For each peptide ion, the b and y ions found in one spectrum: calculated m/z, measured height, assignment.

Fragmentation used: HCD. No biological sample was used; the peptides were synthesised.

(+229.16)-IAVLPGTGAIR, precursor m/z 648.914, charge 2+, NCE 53
[414.291, 100.0] b2
[175.119, 89.0] y1
[343.254, 78.0] b1
[513.360, 55.0] b3
[626.444, 22.0] b4
[671.383, 10.0] y7
[288.203, 7.0] y2
[416.262, 6.0] y4
[359.240, 4.0] y3
[954.573, 3.0] y10
[517.309, 2.0] y5
[574.331, 2.0] y6
[780.518, 2.0] b6
[784.468, 2.0] y8
[883.536, 1.0] y9

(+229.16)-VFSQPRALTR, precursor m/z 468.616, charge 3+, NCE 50
[329.239, 100.0] b1
[175.119, 77.0] y1
[476.307, 51.0] b2
[460.288, 24.0] y4
[563.339, 20.0] b3
[276.167, 15.0] y2
[421.254, 13.0] y7^2
[389.251, 10.0] y3
[691.398, 8.0] b4
[472.779, 7.0] b6^2
[357.224, 3.0] y6^2
[788.450, 2.0] b5
[464.770, 1.0] y8^2

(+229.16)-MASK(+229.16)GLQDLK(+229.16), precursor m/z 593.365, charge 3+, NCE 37
[645.368, 100.0] b8^2
[489.360, 64.0] y2
[709.443, 35.0] y9^2
[902.551, 21.0] y6
[673.924, 20.0] y8^2
[732.445, 19.0] y4
[361.211, 18.0] b1
[376.276, 18.0] y1
[604.387, 17.0] y3
[523.825, 15.0] b6^2
[587.855, 14.0] b7^2
[432.248, 13.0] b2
[701.910, 13.0] b9^2
[467.283, 10.0] b5^2
[630.408, 7.0] y7^2
[519.280, 6.0] b3
[1289.729, 6.0] b8
[438.772, 5.0] b4^2
[845.529, 5.0] y5
[933.559, 4.0] b5

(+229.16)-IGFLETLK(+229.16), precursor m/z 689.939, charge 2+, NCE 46
[400.276, 100.0] b2
[376.276, 93.0] y1
[547.344, 88.0] b3
[343.254, 70.0] b1
[489.360, 35.0] y2
[789.471, 35.0] b5
[590.407, 34.0] y3
[660.428, 30.0] b4
[719.450, 15.0] y4
[890.518, 11.0] b6
[1036.624, 8.0] y7
[832.534, 6.0] y5
[979.603, 2.0] y6
[1003.603, 2.0] b7

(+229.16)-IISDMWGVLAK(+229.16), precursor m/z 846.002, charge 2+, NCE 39
[658.397, 100.0] b4
[343.254, 94.0] b1
[376.276, 60.0] y1
[447.313, 54.0] y2
[560.397, 53.0] y3
[716.487, 44.0] y5
[456.338, 43.0] b2
[789.438, 40.0] b5
[1032.539, 38.0] b7
[1033.607, 29.0] y7
[902.566, 24.0] y6
[1131.607, 23.0] b8
[1235.666, 18.0] y9
[975.517, 15.0] b6
[1348.750, 15.0] y10
[543.370, 13.0] b3
[1244.691, 11.0] b9
[1148.634, 8.0] y8
[659.465, 6.0] y4
[1315.728, 6.0] b10

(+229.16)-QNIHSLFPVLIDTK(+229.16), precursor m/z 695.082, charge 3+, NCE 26
[535.303, 100.0] b7^2
[461.769, 50.0] b6^2
[507.823, 46.0] y7^2
[633.364, 43.0] b9^2
[592.350, 41.0] y3
[1014.640, 41.0] y7
[689.906, 39.0] b10^2
[705.434, 38.0] y4
[405.227, 34.0] b5^2
[818.518, 24.0] y5
[1069.599, 22.0] b7
[477.323, 21.0] y2
[583.830, 15.0] b8^2
[581.358, 13.0] y8^2
[361.711, 11.0] b4^2
[746.448, 11.0] b11^2
[376.276, 8.0] y1
[803.961, 8.0] b12^2
[922.531, 8.0] b6
[917.587, 6.0] y6
[1161.708, 6.0] y8
[585.356, 5.0] b3
[722.415, 5.0] b4
[809.447, 3.0] b5
[854.485, 2.0] b13^2
[409.763, 1.0] y5^2

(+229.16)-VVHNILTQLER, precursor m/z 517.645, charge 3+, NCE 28
[340.208, 100.0] b4^2
[396.750, 54.0] b5^2
[759.436, 45.0] y6
[646.352, 37.0] y5
[283.187, 20.0] b3^2
[565.366, 13.0] b3
[453.292, 11.0] b6^2
[428.307, 10.0] b2
[872.520, 10.0] y7
[545.304, 8.0] y4
[175.119, 4.0] y1
[417.246, 4.0] y3
[679.409, 4.0] b4
[986.563, 4.0] y8
[503.816, 3.0] b7^2
[567.845, 2.0] b8^2
[304.162, 1.0] y2
[323.680, 1.0] y5^2
[329.239, 1.0] b1
[792.493, 1.0] b5

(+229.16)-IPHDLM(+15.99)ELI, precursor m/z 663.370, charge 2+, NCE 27
[541.281, 100.0] b7^2
[597.823, 84.0] b8^2
[476.760, 24.0] b6^2
[245.186, 11.0] y2
[343.254, 9.0] b1
[805.477, 7.0] b5
[403.242, 6.0] b5^2
[692.393, 6.0] b4
[577.366, 4.0] b3
[983.487, 4.0] y8
[346.700, 3.0] b4^2
[132.102, 2.0] y1
[521.264, 2.0] y4
[952.512, 2.0] b6
[374.229, 1.0] y3
[634.348, 1.0] y5

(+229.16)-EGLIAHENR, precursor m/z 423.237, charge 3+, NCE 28
[529.318, 100.0] b3
[278.135, 49.0] y4^2
[555.263, 46.0] y4
[626.300, 44.0] y5
[642.402, 41.0] b4
[418.204, 37.0] y3
[416.234, 34.0] b2
[175.119, 27.0] y1
[713.440, 26.0] b5
[289.162, 21.0] y2
[313.654, 14.0] y5^2
[739.385, 6.0] y6
[359.213, 5.0] b1
[490.274, 4.0] b7^2
[370.196, 3.0] y6^2
[425.753, 3.0] b6^2
[455.249, 2.0] y8^2
[547.296, 2.0] b8^2
[909.490, 1.0] y8

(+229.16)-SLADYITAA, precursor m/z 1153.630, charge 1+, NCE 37
[616.350, 100.0] b4
[779.414, 27.0] b5
[317.202, 22.0] b1
[430.286, 18.0] b2
[501.323, 11.0] b3
[892.498, 7.0] b6
[993.545, 3.0] b7

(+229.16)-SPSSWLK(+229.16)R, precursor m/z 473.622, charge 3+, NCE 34
[175.119, 100.0] y1
[551.832, 70.0] y7^2
[622.874, 70.0] b7^2
[317.202, 50.0] b1
[588.319, 50.0] b4
[501.287, 20.0] b3
[774.398, 20.0] b5

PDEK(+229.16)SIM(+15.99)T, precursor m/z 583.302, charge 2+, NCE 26
[899.504, 100.0] b6
[523.773, 97.0] b7^2
[267.101, 65.0] y2
[699.387, 33.0] b4
[450.255, 27.0] b6^2
[786.419, 27.0] b5
[393.713, 20.0] b5^2
[213.087, 11.0] b2
[350.197, 11.0] b4^2
[953.518, 10.0] y6
[342.130, 9.0] b3
[1068.544, 9.0] y7
[824.475, 8.0] y5
[380.185, 4.0] y3
[120.066, 1.0] y1